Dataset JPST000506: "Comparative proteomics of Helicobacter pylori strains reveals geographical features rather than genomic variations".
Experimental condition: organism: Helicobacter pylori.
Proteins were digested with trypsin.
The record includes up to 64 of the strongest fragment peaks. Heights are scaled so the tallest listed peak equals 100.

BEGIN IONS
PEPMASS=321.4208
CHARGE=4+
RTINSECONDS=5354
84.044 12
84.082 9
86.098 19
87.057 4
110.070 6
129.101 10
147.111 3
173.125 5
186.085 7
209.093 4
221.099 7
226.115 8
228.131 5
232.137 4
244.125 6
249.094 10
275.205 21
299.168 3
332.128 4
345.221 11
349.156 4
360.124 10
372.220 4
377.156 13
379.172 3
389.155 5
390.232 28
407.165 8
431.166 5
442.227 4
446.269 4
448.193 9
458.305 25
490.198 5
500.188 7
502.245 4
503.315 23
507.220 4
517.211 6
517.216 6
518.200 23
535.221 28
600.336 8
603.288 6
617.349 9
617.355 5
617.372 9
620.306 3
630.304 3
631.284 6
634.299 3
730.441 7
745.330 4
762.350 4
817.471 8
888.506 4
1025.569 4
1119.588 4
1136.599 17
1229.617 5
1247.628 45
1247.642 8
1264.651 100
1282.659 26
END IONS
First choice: EQHASLNLDKK
Estimated probability: 99%
Elemental formula: C54H91N17O19; Theoretical neutral mass: 1281.6677 Da; Matched intensity: 39%; Bonds covered: 9 of 10; From protein: Large ribosomal subunit protein bL9 (rplI, P56035); Position in protein: 104-114; Organism: Helicobacter pylori; Residues the ladder does not order: E1-Q2
Ion assignments: immonium E-H2O = 84.044; immonium L/I = 86.098; immonium H = 110.070; y1-H2O = 129.101; y1 = 147.111; y2 = 275.205; y3-H2O = 372.220; b3-H2O = 377.156; y3 = 390.232; b4-H2O = 448.193; y4 = 503.315; b5-H2O = 535.221; y5-NH3 = 600.336; y5 = 617.355; y6 = 730.441; b7-H2O = 762.350; y7 = 817.471; y8 = 888.506; y9 = 1025.569; y10-NH3 = 1136.599; prec = 1282.659